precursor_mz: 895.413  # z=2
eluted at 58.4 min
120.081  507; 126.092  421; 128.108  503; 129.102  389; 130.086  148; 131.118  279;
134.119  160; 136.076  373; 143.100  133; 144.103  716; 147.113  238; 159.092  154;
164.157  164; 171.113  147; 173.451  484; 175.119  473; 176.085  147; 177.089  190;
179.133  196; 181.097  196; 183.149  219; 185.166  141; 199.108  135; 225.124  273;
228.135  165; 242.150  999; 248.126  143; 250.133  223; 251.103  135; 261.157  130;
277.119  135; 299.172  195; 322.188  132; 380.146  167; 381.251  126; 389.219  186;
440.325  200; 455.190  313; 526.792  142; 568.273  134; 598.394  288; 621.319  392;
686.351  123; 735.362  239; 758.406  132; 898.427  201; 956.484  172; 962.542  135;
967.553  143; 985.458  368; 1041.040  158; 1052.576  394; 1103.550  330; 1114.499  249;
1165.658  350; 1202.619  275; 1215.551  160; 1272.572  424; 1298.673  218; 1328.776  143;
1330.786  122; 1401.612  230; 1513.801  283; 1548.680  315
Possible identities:
1. IQFEGTESYNPMAFR 99%
Chemical formula: C80H116N20O25S | Theoretical neutral mass: 1788.8141 Da | Order not shown by the fragments: I1-Q2, P11-A13
Peaks accounted for:
120.081  507 = imm. F; 126.092  421 = none; 128.108  503 = none; 129.102  389 = none; 130.086  148 = none; 131.118  279 = none;
134.119  160 = none; 136.076  373 = imm. Y; 143.100  133 = none; 144.103  716 = none; 147.113  238 = none; 159.092  154 = none;
164.157  164 = none; 171.113  147 = none; 173.451  484 = none; 175.119  473 = y1; 176.085  147 = none; 177.089  190 = none;
179.133  196 = none; 181.097  196 = none; 183.149  219 = none; 185.166  141 = none; 199.108  135 = none; 225.124  273 = b2-NH3;
228.135  165 = none; 242.150  999 = b2; 248.126  143 = none; 250.133  223 = none; 251.103  135 = none; 261.157  130 = none;
277.119  135 = none; 299.172  195 = none; 322.188  132 = y2; 380.146  167 = internal ESY; 381.251  126 = none; 389.219  186 = b3;
440.325  200 = none; 455.190  313 = none; 526.792  142 = none; 568.273  134 = none; 598.394  288 = none; 621.319  392 = y5;
686.351  123 = none; 735.362  239 = y6; 758.406  132 = none; 898.427  201 = y7; 956.484  172 = none; 962.542  135 = none;
967.553  143 = none; 985.458  368 = y8; 1041.040  158 = none; 1052.576  394 = none; 1103.550  330 = none; 1114.499  249 = y9;
1165.658  350 = none; 1202.619  275 = none; 1215.551  160 = y10; 1272.572  424 = y11; 1298.673  218 = none; 1328.776  143 = none;
1330.786  122 = none; 1401.612  230 = y12; 1513.801  283 = none; 1548.680  315 = y13

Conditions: Conditions of this sample: organism: mouse cecal microbiota; treatment: 100% U-13C glucose labelling; medium: deoxygenated M9 medium with 0.3 g/L sodium thioglycolate; setting: anaerobic incubation. Peptides were generated by digestion with trypsin. Instrument: Orbitrap Fusion Lumos; fragmentation: HCD.